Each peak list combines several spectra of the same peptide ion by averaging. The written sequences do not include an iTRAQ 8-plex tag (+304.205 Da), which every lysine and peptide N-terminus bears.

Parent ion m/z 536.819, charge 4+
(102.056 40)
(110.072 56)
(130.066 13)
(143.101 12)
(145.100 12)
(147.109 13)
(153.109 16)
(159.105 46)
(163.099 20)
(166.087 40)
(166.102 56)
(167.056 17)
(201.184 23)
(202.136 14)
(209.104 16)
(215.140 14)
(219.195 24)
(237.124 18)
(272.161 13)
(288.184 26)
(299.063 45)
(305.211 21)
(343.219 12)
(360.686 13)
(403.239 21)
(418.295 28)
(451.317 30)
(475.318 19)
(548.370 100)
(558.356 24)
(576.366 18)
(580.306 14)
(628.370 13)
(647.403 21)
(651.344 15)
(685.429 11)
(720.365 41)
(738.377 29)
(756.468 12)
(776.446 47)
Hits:
#1 LGTAEIESALVAHPK | secure
Modified residues: only the fixed ones
Explained intensity: 45%
Bonds covered: 10 of 14
Source protein: Acetyl-coenzyme A synthetase (acs, P27550)
Position in protein: 527-541
Fragment assignments:
(102.056 40) "Imm-E"
(110.072 56) "Imm-H"
(130.066 13) "unassigned"
(143.101 12) "unassigned"
(145.100 12) "unassigned"
(147.109 13) "unassigned"
(153.109 16) "unassigned"
(159.105 46) "unassigned"
(163.099 20) "unassigned"
(166.087 40) "unassigned"
(166.102 56) "unassigned"
(167.056 17) "unassigned"
(201.184 23) "unassigned"
(202.136 14) "unassigned"
(209.104 16) "unassigned"
(215.140 14) "unassigned"
(219.195 24) "unassigned"
(237.124 18) "unassigned"
(272.161 13) "int SAL"
(288.184 26) "unassigned"
(299.063 45) "unassigned"
(305.211 21) "cleaved tag"
(343.219 12) "y3++"
(360.686 13) "unassigned"
(403.239 21) "unassigned"
(418.295 28) "b1"
(451.317 30) "y1"
(475.318 19) "b2"
(548.370 100) "y2"
(558.356 24) "b3-H2O"
(576.366 18) "b3"
(580.306 14) "unassigned"
(628.370 13) "y9++"
(647.403 21) "b4"
(651.344 15) "unassigned"
(685.429 11) "y3"
(720.365 41) "unassigned"
(738.377 29) "unassigned"
(756.468 12) "y4"
(776.446 47) "b5"

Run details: The specimen is from Escherichia coli. MS/MS fragmentation: HCD.